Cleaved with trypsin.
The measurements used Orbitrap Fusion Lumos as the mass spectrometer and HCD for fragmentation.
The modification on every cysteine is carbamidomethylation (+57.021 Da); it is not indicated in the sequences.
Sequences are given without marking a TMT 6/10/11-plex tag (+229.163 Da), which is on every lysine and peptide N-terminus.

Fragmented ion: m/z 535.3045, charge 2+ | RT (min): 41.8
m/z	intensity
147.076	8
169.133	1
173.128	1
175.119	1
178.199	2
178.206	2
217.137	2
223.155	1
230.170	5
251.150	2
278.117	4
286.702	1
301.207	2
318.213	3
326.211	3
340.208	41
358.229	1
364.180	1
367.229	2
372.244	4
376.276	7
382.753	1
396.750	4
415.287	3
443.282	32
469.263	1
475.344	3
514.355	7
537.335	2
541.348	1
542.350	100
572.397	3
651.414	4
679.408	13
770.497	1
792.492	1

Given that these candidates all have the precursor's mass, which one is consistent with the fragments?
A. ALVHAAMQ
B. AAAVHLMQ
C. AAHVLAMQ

B
Matching b and y ions: 5 for A, 10 for B and 6 for C.

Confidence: near certain, 99%
Assignments: 147.076 -> y(1), 223.155 -> internal HL-28, 230.170 -> whole tag, 251.150 -> internal HL, 278.117 -> y(2), 301.207 -> b(1), 340.208 -> b(5)^2, 372.244 -> b(2), 396.750 -> b(6)^2, 415.287 -> a(3), 443.282 -> b(3), 514.355 -> a(4), 542.350 -> b(4), 651.414 -> a(5), 679.408 -> b(5), 792.492 -> b(6)